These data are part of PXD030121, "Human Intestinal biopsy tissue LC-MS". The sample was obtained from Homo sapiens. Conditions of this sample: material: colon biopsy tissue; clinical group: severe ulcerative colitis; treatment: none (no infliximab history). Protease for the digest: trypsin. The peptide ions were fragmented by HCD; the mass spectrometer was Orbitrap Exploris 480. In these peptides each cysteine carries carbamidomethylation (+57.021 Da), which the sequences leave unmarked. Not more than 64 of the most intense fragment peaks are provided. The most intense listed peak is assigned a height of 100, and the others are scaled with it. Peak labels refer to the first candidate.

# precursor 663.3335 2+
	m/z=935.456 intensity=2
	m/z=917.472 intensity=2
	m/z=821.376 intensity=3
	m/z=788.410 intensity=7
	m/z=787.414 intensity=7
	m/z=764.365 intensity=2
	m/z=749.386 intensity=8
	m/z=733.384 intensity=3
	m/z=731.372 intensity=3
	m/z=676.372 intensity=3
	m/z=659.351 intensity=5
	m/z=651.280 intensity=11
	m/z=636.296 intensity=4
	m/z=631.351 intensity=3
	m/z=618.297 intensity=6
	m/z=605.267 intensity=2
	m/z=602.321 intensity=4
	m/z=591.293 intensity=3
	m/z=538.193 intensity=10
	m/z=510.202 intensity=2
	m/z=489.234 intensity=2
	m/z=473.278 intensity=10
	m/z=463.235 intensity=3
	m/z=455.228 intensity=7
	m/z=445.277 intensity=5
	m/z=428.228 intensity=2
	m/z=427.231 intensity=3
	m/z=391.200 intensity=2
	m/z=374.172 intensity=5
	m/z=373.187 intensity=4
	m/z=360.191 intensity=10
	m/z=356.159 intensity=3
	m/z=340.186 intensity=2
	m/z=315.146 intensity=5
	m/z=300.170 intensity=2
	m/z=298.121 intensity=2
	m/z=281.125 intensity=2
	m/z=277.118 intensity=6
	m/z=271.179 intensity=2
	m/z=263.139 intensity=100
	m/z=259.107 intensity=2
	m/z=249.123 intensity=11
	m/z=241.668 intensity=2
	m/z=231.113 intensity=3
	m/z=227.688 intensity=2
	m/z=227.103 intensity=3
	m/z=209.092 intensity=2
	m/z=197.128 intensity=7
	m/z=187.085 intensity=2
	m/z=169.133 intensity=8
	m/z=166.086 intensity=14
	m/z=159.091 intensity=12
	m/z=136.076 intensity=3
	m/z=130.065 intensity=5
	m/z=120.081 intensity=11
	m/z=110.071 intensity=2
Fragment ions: 166.086: y1; 263.139: y2; 391.200: y3; 277.118: b2; 374.172: b3; 636.296: b5; 749.386: b6; 935.456: b7; 373.187: y3-18; 259.107: b2-18; 356.159: b3-18; 455.228: b4-18; 618.297: b5-18; 731.372: b6-18; 917.472: b7-18; 249.123: a2; 169.133: internal PV-28; 197.128: internal PV; 300.170: internal LW; 315.146: internal WQ; 360.191: internal PVY; 428.228: internal LWQ; 463.235: internal YLW; 473.278: internal PVYL; 591.293: internal YLWQ; 659.351: internal PVYLW; 787.414: internal PVYLWQ; 120.081: imm(F); 136.076: imm(Y); 159.091: imm(W)
Leading candidate: EFPVYLWQPF - secure
Elemental formula: C69H88N12O15 | Source protein: Protein Niban 1 (NIBAN1, Q9BZQ8) | Specificity: one end was not made by the enzyme | Residues whose order the peaks leave open: E1-F2, V4-Y5